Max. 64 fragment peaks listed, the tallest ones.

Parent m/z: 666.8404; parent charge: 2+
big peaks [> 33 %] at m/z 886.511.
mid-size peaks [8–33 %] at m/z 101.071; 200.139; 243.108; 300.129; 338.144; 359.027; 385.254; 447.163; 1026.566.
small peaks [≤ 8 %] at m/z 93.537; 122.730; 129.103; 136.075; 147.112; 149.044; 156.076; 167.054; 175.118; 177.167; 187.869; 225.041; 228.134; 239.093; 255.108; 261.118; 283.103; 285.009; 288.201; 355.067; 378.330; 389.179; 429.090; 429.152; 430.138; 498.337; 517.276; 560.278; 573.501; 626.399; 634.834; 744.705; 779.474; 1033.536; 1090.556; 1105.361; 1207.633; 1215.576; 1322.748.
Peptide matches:
- (+57.02)-ANGM(+15.99)PYQIPIR | likely, 65%
- another sequence or form | long shot, 35%
What each peak is:
* 886.511 = y_7
* 300.129 = b_3
* 385.254 = y_3
* 101.071 = a_1
* 1026.566 = y_9-CH4SO
* 447.163 = b_4
* 243.108 = b_2
* 498.337 = y_4
* 1090.556 = y_9
* 136.075 = imm. Y
* 430.138 = b_4-NH3
* 634.834 = precursor-CH4SO++
* 626.399 = y_5
* 1033.536 = y_8
* 175.118 = y_1
* 389.179 = internal-PYQ
* 429.152 = b_4-H2O
* 517.276 = y_8++
* 283.103 = b_3-NH3
* 288.201 = y_2

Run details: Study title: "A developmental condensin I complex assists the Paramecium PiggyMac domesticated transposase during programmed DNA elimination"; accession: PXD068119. The sample is from Paramecium tetraurelia. enzyme=trypsin. Acquisition was done on timsTOF Pro 2.